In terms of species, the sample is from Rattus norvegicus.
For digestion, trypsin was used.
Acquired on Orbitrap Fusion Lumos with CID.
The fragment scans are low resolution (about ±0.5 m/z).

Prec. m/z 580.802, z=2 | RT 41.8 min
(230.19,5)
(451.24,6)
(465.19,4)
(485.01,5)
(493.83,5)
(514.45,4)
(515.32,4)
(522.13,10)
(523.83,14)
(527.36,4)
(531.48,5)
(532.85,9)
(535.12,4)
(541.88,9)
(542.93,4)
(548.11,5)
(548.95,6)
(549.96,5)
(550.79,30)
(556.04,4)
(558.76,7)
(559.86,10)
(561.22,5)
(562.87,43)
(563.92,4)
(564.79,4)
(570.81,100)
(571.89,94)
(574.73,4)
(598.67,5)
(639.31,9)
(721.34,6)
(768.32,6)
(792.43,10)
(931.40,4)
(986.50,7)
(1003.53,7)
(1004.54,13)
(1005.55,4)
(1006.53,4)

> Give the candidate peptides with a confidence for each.
(tmt)-YEAQAHGR
Conf.: very high
Lower-ranked matches: none

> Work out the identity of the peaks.
522.13 = b2, 639.31 = y6, 721.34 = b4, 768.32 = y7, 792.43 = b5, 986.50 = b7